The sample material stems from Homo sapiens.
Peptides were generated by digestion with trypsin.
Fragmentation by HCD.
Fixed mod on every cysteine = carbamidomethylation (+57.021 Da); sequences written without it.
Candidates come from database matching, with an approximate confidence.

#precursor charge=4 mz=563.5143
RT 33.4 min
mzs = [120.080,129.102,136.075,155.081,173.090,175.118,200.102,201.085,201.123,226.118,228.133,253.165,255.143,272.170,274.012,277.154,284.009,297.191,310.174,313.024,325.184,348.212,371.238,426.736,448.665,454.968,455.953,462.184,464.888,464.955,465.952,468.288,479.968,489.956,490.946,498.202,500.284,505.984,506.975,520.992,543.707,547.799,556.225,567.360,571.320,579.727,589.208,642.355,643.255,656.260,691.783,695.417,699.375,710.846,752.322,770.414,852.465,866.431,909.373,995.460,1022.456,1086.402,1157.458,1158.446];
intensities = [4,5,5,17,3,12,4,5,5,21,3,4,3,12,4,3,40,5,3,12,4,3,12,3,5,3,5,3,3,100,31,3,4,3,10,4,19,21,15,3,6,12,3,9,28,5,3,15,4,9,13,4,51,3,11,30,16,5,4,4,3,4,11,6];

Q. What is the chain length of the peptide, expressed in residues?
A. The peptide has 23 residues.

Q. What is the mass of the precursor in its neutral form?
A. Result 2250.028 Da; calc: (m/z − 1.00728) × 4.

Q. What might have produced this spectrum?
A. EM(+15.99)AHGSQEAEAPGAVAGAAEVPR 99%

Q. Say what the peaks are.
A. {"y1": 175.118, "int. AGA": 200.102, "int. APG": 226.118, "int. GAV": 228.133, "y2-NH3": 255.143, "y2": 272.170, "y5-H2O²⁺": 277.154, "int. PGAV": 325.184, "y3": 371.238, "y9-NH3²⁺": 426.736, "y4": 500.284, "b10²⁺": 543.707, "y12²⁺": 547.799, "y5": 571.320, "y6": 642.355, "b13²⁺": 656.260, "b14²⁺": 691.783, "y7": 699.375, "y8": 770.414, "y9-NH3": 852.465, "b10": 1086.402, "b11": 1157.458}

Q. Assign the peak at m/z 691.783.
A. Peak at m/z 691.783, assigned b14²⁺: the first 14 residues (EMAHGSQEAEAPGA), charge 2+.

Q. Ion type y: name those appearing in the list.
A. y1, y2, y3, y4, y5, y6, y7, y8 and y12.

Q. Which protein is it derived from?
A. NudC domain-containing protein 3 (NUDCD3, Q8IVD9), residues 141 to 163.

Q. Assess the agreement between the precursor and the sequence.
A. The computed m/z is 563.5157; the error is therefore -2.4 ppm.